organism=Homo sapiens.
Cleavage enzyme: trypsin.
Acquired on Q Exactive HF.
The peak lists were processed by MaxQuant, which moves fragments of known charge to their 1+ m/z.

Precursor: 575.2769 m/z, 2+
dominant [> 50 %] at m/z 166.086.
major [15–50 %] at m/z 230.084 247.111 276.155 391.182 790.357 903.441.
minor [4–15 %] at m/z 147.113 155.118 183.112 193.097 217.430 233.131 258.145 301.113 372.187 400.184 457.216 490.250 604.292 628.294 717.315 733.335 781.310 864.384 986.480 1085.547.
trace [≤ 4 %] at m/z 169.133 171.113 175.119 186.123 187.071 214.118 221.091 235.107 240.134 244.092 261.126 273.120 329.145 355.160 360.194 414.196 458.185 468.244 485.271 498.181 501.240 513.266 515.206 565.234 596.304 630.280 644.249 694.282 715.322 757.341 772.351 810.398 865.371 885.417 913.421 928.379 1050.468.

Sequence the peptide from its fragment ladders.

Precursor m/z 575.2769 at 2+ works out to 1148.539 Da neutral mass.

Take water plus a proton (19.018) as the start and read the y series from the C-terminus:
y1 147.113: +128.095 = K
y2 276.155: +129.042 = E
y3 391.182: +115.027 = D
y4 490.250: +99.068 = V
y5 604.292: +114.042 = N
y6 733.335: +129.043 = E
y7 790.357: +57.022 = G
y8 903.441: +113.084 = L/I
y9 1050.468: +147.027 = M(+15.99)
MH+ exceeds the last y ion by 99.08, corresponding to V

b series, read from the N-terminus, starting from a proton (1.007):
b2 247.111: +246.104 = a gap that fits M(+15.99) + V (order open)
b3 360.194: +113.083 = L/I

The peptide comes out as VM[Oxidation]IGENVDEK, calculated mass 1148.538 Da. The masses do not tell L from I, so that choice is not read from the ladders.

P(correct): 99%
Assigned peaks: 903.441 = y8 | 790.357 = y7 | 247.111 = b2 | 391.182 = y3 | 276.155 = y2 | 258.145 = y2-H2O | 233.131 = int. M[Oxidation]I-CO | 986.480 = y9-CH4SO | 604.292 = y5 | 147.113 = y1 | 183.112 = b2-CH4SO | 301.113 = int. GEN | 490.250 = y4 | 400.184 = int. GENV | 733.335 = y6 | 810.398 = b8-CH4SO | 214.118 = int. NV | 329.145 = int. NVD | 261.126 = int. M[Oxidation]I | 1050.468 = y9 | 414.196 = int. IGEN | 360.194 = b3 | 458.185 = int. ENVD | 187.071 = int. GE | 186.123 = int. NV-CO | 171.113 = int. IG | 244.092 = int. EN | 772.351 = y7-H2O | 596.304 = b6-CH4SO | 715.322 = y6-H2O